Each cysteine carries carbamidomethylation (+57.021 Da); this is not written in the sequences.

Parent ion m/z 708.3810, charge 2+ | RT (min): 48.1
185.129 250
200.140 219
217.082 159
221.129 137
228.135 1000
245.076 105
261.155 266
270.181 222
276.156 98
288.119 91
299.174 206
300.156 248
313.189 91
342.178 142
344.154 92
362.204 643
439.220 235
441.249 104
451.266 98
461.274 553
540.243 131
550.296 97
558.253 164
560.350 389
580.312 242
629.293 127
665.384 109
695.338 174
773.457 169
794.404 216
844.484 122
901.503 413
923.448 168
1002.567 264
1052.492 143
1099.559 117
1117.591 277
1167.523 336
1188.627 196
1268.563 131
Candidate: (carb)-AIADTGANVVVTGGK
Posterior probability: 70%
Close rivals: none of these (prob. 30%)
Measured neutral mass: 1414.747 Da
Fragment assignments:
261.155,y3
362.204,y4
461.274,y5
560.350,y6
773.457,y8
844.484,y9
901.503,y10
451.266,y10²⁺
1002.567,y11
1117.591,y12
1188.627,y13
228.135,b2
299.174,b3
1099.559,y12-H2O
550.296,y12-H2O²⁺
200.140,a2
185.129,internal IA
217.082,internal DT
288.119,internal ADT
300.156,internal IAD
313.189,internal NVV
342.178,internal GANV

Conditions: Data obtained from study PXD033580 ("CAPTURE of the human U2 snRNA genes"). Species sampled: Homo sapiens. Sample conditions: strain: HEK293 stably expressing dCas9BAP and BirA; material: crosslinked chromatin; treatment: no guide (dCas9 alone); extract: streptavidin pull-down of biotinylated dCas9 (CAPTURE). The protein sample was treated with trypsin for digestion. Instrument: Q Exactive; fragmentation: HCD.